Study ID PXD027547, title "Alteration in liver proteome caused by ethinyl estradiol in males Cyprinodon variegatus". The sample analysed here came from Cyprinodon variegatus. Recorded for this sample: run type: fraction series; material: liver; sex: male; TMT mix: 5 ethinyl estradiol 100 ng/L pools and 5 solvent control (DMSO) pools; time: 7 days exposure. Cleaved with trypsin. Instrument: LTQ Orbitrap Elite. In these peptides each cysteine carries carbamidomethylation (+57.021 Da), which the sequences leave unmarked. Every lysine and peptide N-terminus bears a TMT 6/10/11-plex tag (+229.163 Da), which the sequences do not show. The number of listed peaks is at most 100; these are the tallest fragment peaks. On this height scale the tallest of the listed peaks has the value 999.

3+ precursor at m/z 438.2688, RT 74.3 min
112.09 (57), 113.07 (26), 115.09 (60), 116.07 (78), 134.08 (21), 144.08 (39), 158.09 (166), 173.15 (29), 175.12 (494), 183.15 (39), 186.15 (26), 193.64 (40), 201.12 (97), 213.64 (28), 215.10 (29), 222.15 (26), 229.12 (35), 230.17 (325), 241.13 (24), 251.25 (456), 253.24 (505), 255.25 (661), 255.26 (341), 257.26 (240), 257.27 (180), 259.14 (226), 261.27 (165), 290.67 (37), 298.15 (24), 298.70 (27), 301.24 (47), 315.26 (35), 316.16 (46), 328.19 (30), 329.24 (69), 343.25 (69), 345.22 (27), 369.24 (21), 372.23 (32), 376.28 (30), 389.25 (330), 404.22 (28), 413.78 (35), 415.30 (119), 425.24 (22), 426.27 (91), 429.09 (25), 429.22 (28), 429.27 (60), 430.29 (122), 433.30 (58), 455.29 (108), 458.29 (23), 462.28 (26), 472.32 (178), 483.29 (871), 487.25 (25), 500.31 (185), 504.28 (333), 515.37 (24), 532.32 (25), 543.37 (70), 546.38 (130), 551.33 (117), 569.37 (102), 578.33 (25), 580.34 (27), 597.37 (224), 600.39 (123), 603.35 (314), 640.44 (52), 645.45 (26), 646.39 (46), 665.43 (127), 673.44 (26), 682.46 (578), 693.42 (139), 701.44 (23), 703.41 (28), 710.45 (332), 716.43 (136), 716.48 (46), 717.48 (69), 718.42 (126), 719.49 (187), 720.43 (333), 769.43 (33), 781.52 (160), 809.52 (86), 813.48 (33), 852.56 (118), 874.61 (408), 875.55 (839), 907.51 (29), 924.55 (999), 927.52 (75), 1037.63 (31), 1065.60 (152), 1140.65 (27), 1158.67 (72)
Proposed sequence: RGGPLVDLTR
ID confidence: 99%
Other candidates: none
Precursor error: +1.5 ppm
Intensity explained: 49%
Bonds covered: 9 of 9
Organism: Cyprinodon variegatus
Labelled peaks: 924.55: b7+ | 483.29: b3-NH3+ | 682.46: a5+ | 175.12: y1+ | 504.28: y4+ | 710.45: b5+ | 389.25: y3+ | 230.17: intact tag | 603.35: y5+ | 259.14: y2-NH3+ | 597.37: b4+ | 500.31: b3+ | 472.32: a3+ | 158.09: y1-NH3+ | 781.52: a6+ | 693.42: b5-NH3+ | 716.43: y6+ | 415.30: a2+ | 569.37: a4+ | 426.27: b2-NH3+ | 809.52: b6+ | 927.52: y9+ | 112.09: imm R-NH3 | 193.64: b1++ | 290.67: b4-NH3++ | 813.48: y7+ | 372.23: y3-NH3+ | 1037.63: b8+ | 328.19: internal-LVD | 907.51: b7-NH3+ | 213.64: b2-NH3++ | 580.34: b4-NH3+ | 222.15: b2++ | 487.25: y4-NH3+ | 425.24: internal-PLVD